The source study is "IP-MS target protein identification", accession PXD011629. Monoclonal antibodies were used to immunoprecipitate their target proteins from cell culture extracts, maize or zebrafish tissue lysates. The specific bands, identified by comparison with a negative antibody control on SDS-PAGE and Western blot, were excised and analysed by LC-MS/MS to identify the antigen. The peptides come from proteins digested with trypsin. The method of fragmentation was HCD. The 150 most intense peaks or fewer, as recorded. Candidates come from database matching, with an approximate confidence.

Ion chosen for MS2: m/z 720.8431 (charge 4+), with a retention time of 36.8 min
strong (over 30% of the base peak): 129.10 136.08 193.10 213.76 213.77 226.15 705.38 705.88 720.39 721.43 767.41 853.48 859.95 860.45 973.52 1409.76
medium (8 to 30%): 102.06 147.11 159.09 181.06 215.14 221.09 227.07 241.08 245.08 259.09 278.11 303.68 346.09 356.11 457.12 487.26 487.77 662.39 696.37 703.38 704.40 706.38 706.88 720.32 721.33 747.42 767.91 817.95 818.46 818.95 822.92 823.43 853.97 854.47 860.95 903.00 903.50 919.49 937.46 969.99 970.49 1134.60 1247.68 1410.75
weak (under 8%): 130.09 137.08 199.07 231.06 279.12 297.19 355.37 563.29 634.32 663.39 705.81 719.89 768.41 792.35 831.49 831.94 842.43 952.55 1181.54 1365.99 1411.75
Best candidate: EDEEEDDDVVAPKPPIEPEEEKTLK [probable, 90%]
PTMs: none
Formula: C123H194N28O51
Protein's organism: Homo sapiens
Measured neutral mass: 2879.343 Da
Order not shown by the fragments: E1-D2, E3-D8, P12-K13, P14-E17, P18-L24
Marked peaks: a1 102.06 | y1-18 129.10 | y1-17 130.09 | y1 147.11 | b2-18 227.07 | b2 245.08 | internal APK 297.19 | internal DDD 346.09 | b3-18 356.11 | y8^2 487.26 | y8^2 isotope 487.77 | internal PKPPIE 662.39 | internal PKPPIE isotope 663.39 | y12-18^2 696.37 | y12^2 705.38 | y12^2 isotope 705.88 | y12^2 2nd isotope 706.38 | y12^2 3rd isotope 706.88 | y14^2 817.95 | y14^2 isotope 818.46 | y14^2 2nd isotope 818.95 | y15^2 853.48 | y15^2 isotope 853.97 | y15^2 2nd isotope 854.47 | y16^2 903.00 | y16^2 isotope 903.50 | y17^2 952.55 | y8 973.52 | y12 1409.76 | y12 isotope 1410.75 | y12 2nd isotope 1411.75